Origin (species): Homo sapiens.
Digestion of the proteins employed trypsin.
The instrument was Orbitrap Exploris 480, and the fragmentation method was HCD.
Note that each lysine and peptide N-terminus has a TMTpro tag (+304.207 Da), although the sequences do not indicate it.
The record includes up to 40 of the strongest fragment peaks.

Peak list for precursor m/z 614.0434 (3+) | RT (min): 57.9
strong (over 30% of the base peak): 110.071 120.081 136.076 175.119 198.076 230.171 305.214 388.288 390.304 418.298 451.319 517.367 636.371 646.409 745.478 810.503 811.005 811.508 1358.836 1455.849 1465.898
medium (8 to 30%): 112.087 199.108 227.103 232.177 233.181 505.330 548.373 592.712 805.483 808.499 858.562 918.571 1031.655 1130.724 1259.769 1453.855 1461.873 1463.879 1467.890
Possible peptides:
* IVEVLLM(+15.99)KDR [99%]
Theoretical neutral mass: 1839.1149 Da
Mass error: -3.5 ppm
Matched intensity: 43%
Cleavages seen: 6 of 9
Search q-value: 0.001
Measured neutral mass: 1839.108 Da
Order not fixed by the main ion series: L6-D9
Fragment ions: 112.087 = imm(R-17), 175.119 = y1, 305.214 = cleaved tag, 390.304 = a1, 418.298 = b1, 517.367 = b2, 592.712 = prec-64^3, 646.409 = b3, 745.478 = b4, 805.483 = y4-64, 858.562 = b5, 918.571 = y5-64, 1031.655 = y6-64, 1130.724 = y7-64, 1259.769 = y8-64, 1358.836 = y9-64